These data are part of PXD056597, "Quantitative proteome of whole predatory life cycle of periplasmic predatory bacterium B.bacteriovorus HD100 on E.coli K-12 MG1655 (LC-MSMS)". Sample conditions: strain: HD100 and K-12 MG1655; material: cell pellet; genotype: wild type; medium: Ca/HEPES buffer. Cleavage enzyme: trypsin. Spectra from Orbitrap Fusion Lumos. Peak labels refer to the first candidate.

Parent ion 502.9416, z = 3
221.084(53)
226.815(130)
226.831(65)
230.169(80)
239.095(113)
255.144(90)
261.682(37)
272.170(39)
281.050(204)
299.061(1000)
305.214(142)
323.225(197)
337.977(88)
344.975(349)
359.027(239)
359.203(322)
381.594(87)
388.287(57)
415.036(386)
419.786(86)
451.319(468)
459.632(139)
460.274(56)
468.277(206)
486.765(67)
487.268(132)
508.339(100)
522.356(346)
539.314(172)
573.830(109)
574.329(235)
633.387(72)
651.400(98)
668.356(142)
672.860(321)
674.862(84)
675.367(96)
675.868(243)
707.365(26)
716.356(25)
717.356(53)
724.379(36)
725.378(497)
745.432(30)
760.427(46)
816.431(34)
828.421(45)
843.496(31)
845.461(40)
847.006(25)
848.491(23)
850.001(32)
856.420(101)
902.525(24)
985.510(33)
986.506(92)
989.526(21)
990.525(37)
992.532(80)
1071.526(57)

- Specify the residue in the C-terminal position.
  The residue is lysine (K).

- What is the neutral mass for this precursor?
  Result 1505.803 Da; calc: (m/z − 1.00728) × 3.

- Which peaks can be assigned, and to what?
  451.319 (y1 +K[TMTpro]); 522.356 (y2 +A); 261.682 (y2^2); 651.400 (y3 +E); 468.277 (b1 +[TMTpro]-Y); 539.314 (b2 +A); 668.356 (b3 +E); 725.378 (b4 +G); 856.420 (b5 +M); 633.387 (y3-H2O); 707.365 (b4-H2O); 828.421 (a5); 305.214 (cleaved tag)

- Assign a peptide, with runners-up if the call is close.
  * [TMTpro]-YAEGMEAK[TMTpro]	near certain, 99%